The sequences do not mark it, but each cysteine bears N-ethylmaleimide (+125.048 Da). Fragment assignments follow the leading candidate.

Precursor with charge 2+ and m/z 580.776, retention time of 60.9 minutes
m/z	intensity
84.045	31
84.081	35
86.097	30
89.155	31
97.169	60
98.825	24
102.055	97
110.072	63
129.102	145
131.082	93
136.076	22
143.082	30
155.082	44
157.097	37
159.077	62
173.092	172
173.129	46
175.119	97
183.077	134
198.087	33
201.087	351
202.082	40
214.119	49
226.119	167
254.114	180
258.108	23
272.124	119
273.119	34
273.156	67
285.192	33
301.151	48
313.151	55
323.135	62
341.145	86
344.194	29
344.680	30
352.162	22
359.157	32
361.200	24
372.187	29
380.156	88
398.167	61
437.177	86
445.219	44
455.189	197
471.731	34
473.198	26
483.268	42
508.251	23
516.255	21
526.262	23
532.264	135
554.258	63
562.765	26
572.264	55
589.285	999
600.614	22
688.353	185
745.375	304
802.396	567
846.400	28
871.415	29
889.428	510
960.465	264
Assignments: 175.119 y1 +R; 361.200 y2 +W; 532.264 y4 +GN; 589.285 y5 +G; 688.353 y6 +V; 344.680 y6++; 745.375 y7 +G; 802.396 y8 +G; 889.428 y9 +S; 445.219 y9++; 960.465 y10 +A; 516.255 y11++ +A; 201.087 b2 +EA; 272.124 b3 +A; 359.157 b4 +S; 473.198 b6 +GG; 572.264 b7 +V; 871.415 y9-H2O; 471.731 y10-H2O++; 183.077 b2-H2O; 254.114 b3-H2O; 341.145 b4-H2O; 398.167 b5-H2O; 455.189 b6-H2O; 554.258 b7-H2O; 102.055 a1; 173.092 a2; 129.102 internal GV-CO; 131.082 internal AS-CO; 143.082 internal AA; 157.097 internal GV; 159.077 internal AS; 202.082 internal SGG; 214.119 internal GGV; 273.119 internal ASGG; 301.151 internal SGGV; 84.045 Imm-E-H2O
Rank 1: EAASGGVGGNWR (confident, 99%)
PTMs: none
Molecular formula: C48H73N17O17
Share of listed intensity explained: 82%
Cleavages seen: 10 of 11
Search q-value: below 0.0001
Source protein: Eukaryotic translation initiation factor 3 subunit A (eIF3a, Q9VN25)
Location: 1093-1104
Precursor neutral mass: 1159.537 Da

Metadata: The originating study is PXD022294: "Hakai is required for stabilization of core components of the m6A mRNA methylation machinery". This one is from Drosophila melanogaster. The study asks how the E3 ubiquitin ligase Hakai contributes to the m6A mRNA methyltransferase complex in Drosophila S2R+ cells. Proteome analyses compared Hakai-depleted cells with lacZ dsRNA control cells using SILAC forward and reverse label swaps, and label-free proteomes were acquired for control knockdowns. Experimental condition: strain: S2R+; material: cells; genotype: control knockdown (lacZ dsRNA). The sample was digested using trypsin. Fragmentation by HCD; spectra measured on Q Exactive Plus.